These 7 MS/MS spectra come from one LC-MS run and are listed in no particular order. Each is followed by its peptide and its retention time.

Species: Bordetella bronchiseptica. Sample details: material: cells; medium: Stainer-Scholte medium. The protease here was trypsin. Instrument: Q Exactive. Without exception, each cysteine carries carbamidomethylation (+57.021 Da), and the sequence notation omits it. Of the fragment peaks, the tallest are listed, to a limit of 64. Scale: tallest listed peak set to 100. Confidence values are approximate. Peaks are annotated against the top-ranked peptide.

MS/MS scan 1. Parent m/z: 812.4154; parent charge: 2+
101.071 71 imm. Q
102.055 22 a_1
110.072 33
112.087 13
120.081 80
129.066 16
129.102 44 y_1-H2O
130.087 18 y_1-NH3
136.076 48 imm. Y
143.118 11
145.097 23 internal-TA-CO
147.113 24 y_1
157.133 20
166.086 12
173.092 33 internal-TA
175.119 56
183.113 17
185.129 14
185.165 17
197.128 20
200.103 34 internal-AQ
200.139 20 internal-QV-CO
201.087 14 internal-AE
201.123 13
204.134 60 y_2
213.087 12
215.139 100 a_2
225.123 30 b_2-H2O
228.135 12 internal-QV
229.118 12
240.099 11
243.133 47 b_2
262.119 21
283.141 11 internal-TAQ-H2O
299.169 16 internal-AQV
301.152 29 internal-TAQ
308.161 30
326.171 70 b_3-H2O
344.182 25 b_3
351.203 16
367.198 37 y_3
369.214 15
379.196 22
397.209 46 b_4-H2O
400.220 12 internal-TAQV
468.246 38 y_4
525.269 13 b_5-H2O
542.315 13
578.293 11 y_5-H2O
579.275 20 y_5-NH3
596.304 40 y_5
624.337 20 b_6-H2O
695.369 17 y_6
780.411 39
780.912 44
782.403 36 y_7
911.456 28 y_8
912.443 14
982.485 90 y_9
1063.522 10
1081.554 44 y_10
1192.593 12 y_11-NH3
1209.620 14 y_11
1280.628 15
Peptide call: ELTAQVAESVQTYGK (prob. 99%)
tR = 142.4 min

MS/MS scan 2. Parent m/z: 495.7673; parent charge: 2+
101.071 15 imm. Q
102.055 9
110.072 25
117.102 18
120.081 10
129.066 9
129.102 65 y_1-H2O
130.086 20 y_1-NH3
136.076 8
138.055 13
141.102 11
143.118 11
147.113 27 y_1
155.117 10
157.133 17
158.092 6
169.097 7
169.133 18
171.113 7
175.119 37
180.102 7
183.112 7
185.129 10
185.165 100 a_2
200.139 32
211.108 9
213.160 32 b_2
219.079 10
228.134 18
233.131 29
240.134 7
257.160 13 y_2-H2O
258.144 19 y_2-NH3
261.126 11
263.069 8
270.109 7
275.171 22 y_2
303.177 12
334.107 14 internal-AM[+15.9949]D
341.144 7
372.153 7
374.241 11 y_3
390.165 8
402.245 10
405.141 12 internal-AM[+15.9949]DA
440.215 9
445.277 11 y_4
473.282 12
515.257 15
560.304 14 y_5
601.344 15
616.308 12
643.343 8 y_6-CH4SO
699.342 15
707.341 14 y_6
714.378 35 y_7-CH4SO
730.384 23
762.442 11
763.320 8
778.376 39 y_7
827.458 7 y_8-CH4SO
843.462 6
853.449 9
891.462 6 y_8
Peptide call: VLAM[+15.9949]DAVQK (prob. 99%)
tR = 52.5 min

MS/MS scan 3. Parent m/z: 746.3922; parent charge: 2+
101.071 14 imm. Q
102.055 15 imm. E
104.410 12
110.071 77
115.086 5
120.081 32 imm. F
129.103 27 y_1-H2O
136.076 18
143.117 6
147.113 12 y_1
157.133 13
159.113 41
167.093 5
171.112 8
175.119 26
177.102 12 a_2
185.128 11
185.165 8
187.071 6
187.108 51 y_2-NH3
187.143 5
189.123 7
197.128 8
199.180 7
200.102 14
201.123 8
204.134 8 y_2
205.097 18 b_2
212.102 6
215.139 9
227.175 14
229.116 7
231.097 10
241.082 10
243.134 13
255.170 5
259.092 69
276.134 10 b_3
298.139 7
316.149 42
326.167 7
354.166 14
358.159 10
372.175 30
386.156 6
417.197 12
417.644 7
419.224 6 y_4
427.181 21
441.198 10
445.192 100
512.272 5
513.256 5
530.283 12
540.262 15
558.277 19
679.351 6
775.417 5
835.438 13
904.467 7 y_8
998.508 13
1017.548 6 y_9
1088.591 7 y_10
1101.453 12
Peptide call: GFAQAIEDKISQGK (prob. 99%)
tR = 134.5 min

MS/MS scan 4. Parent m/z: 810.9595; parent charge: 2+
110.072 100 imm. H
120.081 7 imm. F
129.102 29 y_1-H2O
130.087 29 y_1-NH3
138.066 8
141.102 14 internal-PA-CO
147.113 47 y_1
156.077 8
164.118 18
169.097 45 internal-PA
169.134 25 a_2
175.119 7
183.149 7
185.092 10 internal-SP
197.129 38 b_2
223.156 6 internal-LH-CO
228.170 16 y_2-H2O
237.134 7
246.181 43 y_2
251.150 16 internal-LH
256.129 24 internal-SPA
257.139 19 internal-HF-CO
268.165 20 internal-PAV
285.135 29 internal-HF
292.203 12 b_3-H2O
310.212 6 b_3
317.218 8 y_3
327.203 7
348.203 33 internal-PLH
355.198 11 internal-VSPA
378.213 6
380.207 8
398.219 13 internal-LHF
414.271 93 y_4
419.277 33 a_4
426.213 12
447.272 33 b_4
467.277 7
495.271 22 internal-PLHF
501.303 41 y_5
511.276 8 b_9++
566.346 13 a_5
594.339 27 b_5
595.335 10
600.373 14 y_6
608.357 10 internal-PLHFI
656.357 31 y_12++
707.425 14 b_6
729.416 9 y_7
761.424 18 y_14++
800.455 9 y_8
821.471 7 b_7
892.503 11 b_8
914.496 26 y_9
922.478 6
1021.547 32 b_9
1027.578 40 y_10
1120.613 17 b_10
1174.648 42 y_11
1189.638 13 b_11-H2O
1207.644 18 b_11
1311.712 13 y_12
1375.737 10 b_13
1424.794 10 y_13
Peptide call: VPLHFINAEVSPAVK (prob. 99%)
tR = 146.9 min

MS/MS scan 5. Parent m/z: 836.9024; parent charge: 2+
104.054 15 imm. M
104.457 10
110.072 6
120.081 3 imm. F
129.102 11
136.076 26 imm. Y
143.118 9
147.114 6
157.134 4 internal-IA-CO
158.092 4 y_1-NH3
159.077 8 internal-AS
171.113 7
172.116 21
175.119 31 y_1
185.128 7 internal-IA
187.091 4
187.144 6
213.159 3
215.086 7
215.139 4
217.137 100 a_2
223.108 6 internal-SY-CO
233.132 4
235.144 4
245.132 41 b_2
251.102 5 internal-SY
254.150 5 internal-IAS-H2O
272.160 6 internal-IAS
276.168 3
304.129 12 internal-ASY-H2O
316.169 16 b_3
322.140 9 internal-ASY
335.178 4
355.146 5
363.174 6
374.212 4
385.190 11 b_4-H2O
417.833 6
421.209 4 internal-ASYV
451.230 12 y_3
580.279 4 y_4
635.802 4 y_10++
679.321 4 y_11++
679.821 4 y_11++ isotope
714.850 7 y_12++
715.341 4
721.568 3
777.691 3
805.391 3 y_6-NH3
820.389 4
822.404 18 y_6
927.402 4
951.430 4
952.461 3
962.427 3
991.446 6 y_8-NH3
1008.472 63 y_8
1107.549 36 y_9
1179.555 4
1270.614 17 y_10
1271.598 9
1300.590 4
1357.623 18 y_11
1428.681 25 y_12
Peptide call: MIASYVGENKEFER (prob. 99%)
tR = 105.8 min

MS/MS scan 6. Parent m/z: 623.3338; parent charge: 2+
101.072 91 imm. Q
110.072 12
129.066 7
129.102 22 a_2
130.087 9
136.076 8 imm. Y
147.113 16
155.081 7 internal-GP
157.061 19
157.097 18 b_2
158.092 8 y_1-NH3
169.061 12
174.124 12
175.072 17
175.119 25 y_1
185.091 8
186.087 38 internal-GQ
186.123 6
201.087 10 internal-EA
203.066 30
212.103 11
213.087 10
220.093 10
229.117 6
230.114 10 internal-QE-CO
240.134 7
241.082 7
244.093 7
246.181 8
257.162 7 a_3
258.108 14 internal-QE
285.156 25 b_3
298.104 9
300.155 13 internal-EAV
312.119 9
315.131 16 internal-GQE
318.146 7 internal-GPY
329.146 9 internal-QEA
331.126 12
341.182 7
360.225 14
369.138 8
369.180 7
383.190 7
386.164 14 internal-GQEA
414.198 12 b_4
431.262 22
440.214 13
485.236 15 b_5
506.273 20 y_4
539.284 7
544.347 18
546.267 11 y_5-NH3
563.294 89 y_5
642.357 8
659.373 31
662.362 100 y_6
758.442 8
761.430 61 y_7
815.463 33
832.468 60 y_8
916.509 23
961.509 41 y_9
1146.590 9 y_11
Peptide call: VGQEAVVGPYAR (prob. 99%)
Apparently also in the isolation window: SDQTGVDIANVK [z=2] - y_1 147.113, b_2 203.066, y_2 246.181, b_3 331.126, y_3 360.225, y_4 431.262, y_5 544.347, y_6 659.373, y_7 758.442, y_8 815.463, y_9 916.509
tR = 92.2 min

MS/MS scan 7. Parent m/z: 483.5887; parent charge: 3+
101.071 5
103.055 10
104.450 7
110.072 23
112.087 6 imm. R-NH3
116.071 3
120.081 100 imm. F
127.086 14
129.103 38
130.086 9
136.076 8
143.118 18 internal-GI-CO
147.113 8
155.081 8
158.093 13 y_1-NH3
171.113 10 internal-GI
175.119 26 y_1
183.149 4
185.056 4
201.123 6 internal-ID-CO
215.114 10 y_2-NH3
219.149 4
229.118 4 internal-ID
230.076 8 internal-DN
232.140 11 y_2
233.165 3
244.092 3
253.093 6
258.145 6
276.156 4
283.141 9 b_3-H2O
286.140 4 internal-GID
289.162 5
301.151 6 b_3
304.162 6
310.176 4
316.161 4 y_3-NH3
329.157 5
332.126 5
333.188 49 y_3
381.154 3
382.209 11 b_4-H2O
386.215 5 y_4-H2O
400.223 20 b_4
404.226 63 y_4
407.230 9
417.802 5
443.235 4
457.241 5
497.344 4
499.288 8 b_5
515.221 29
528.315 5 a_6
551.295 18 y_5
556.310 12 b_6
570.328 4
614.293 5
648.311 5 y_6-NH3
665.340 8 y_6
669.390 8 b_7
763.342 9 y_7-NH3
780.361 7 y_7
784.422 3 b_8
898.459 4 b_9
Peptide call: GDKVVGIDNFATGR (prob. 99%)
tR = 108.5 min